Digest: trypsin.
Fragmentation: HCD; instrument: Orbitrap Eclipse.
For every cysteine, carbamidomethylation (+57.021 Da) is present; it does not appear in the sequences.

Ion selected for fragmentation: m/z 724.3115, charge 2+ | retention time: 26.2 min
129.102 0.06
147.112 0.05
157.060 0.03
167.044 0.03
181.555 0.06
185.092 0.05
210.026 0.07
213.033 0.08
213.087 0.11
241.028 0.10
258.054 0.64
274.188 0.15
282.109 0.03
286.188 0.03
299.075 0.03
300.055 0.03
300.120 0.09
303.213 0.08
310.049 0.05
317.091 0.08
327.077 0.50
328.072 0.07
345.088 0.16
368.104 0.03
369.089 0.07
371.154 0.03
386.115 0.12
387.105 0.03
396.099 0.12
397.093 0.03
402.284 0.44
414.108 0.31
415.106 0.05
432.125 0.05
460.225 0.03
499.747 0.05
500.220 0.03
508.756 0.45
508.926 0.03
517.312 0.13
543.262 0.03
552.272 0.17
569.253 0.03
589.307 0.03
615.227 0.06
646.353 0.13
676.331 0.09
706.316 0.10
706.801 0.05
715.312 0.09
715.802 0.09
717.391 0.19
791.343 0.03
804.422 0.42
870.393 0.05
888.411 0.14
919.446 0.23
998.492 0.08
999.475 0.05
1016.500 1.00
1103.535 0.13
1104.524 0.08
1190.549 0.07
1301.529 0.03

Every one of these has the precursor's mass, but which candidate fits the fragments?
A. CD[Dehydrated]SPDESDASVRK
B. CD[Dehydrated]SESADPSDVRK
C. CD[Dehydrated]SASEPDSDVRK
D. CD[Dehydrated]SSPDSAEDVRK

D (CD[Dehydrated]SSPDSAEDVRK).

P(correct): 0.90
What each peak is: 1016.500 y9+, 258.054 b2+, 327.077 b3-H2O+, 508.756 y9++, 402.284 y3+, 804.422 y7+, 414.108 b4-H2O+, 919.446 y8+, 717.391 y6+, 552.272 y10++, 345.088 b3+, 1103.535 y10+, 517.312 y4+, 646.353 y5+, 213.087 internal PD, 715.312 prec-H2O++, 715.802 prec-NH3++, 300.120 internal SPD, 303.213 y2+, 998.492 y9-H2O+, 317.091 a3+, 1190.549 y11+, 615.227 internal PDSAED, 129.102 y1-H2O+, 147.112 y1+, 185.092 internal SP, 499.747 y9-H2O++, 432.125 b4+, 999.475 y9-NH3+, 282.109 internal SPD-H2O, 543.262 y10-H2O++, 460.225 y8++, 371.154 internal PDSA, 286.188 y2-NH3+, 1301.529 b12+